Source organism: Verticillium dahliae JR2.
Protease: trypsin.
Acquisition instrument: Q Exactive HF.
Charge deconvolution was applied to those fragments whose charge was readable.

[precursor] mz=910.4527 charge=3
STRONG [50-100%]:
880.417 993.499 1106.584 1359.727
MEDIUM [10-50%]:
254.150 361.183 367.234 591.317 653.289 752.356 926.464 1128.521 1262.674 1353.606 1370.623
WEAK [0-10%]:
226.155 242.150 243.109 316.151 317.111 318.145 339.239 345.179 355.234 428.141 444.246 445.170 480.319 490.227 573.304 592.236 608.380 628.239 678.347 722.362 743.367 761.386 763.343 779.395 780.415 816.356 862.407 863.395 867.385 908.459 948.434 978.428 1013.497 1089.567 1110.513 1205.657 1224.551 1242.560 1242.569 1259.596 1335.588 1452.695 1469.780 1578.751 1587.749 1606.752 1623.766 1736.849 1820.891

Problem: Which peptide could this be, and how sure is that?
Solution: {"KSEVFSTFSDNQPGVLIQVYEGER": "99%"}

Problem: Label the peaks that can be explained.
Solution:
361.183: y3
490.227: y4
653.289: y5
752.356: y6
880.417: y7
993.499: y8
1106.584: y9
1205.657: y10
1262.674: y11
1359.727: y12
345.179: b3
444.246: b4
591.317: b5
678.347: b6
779.395: b7
926.464: b8
1013.497: b9
1128.521: b10
1242.560: b11
1370.623: b12
1623.766: b15
1736.849: b16
318.145: y5-H2O++
862.407: y7-H2O
863.395: y7-NH3
1089.567: y9-NH3
1469.780: y13-H2O
573.304: b5-H2O
761.386: b7-H2O
908.459: b8-H2O
1110.513: b10-H2O
1224.551: b11-H2O
1353.606: b12-NH3
1606.752: b15-NH3
242.150: internal IQ
243.109: internal NQ
254.150: internal PGV
316.151: internal SEV
317.111: internal SDN
355.234: internal LIQ
367.234: internal PGVL
445.170: internal SDNQ
480.319: internal PGVLI
608.380: internal PGVLIQ

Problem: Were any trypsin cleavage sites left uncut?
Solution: The enzyme failed to cut after K1, giving a count of 1.

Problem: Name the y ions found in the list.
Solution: y3, y4, y5, y6, y7, y8, y9, y10, y11 and y12.